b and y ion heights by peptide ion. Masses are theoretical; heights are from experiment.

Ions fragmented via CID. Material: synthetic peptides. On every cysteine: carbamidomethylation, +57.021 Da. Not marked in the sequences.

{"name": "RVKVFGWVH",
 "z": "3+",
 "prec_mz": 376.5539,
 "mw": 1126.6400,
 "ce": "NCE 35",
 "peak_list": [[498.246, 100, "y4"], [156.077, 77, "y1"], [384.272, 68, "b3"], [486.793, 66, "b8++"], [323.161, 48, "y5++"], [645.314, 47, "y5"], [242.174, 46, "b4++"], [441.224, 46, "y3"], [483.340, 42, "b4"], [315.708, 24, "b5++"], [437.258, 16, "b7++"], [255.145, 13, "y2"], [256.177, 13, "b2"], [128.592, 9, "b2++"], [344.219, 6, "b6++"], [630.409, 4, "b5"], [744.383, 4, "y6"], [249.627, 3, "y4++"], [873.509, 3, "b7"], [192.640, 1, "b3++"], [221.116, 1, "y3++"], [687.430, 1, "b6"]]}

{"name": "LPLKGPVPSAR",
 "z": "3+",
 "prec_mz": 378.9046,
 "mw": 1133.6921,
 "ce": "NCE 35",
 "peak_list": [[511.311, 100, "y10++"], [353.237, 62, "b7++"], [430.241, 55, "y4"], [215.624, 36, "y4++"], [462.785, 22, "y9++"], [705.466, 13, "b7"], [333.188, 8, "y3"], [211.144, 4, "b2"], [303.702, 3, "b6++"], [401.763, 3, "b8++"], [406.243, 3, "y8++"], [683.383, 3, "y7"], [246.156, 1, "y2"]]}

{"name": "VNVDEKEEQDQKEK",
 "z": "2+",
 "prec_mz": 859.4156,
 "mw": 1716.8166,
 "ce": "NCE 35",
 "peak_list": [[1186.522, 100, "b10"], [1033.480, 52, "y8"], [1161.575, 46, "y9"], [1290.617, 39, "y10"], [532.309, 38, "y4"], [809.881, 38, "y13++"], [645.812, 37, "y10++"], [775.394, 31, "y6"], [814.394, 29, "b7"], [1071.495, 29, "b9"], [786.363, 27, "b13++"], [557.257, 26, "b5"], [1442.676, 25, "b12"], [1314.581, 24, "b11"], [943.437, 22, "b8"], [904.437, 21, "y7"], [703.326, 19, "y11++"], [1405.644, 15, "y11"], [404.250, 14, "y3"], [752.860, 14, "y12++"], [647.336, 11, "y5"], [276.155, 9, "y2"], [685.352, 9, "b6"], [1504.713, 9, "y12"], [428.214, 7, "b4"], [721.842, 4, "b12++"], [517.243, 3, "y8++"], [593.765, 3, "b10++"]]}

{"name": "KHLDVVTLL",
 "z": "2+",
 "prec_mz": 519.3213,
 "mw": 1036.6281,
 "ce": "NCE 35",
 "peak_list": [[453.774, 100, "b8++"], [445.302, 76, "y4"], [692.409, 31, "b6"], [793.457, 24, "b7"], [906.541, 16, "b8"], [593.341, 15, "b5"], [245.186, 12, "y2"], [346.234, 9, "y3"], [379.245, 8, "b3"], [397.232, 7, "b7++"], [494.272, 3, "b4"], [266.161, 2, "b2"], [455.274, 2, "y8++"], [659.397, 2, "y6"], [772.482, 2, "y7"], [544.370, 1, "y5"]]}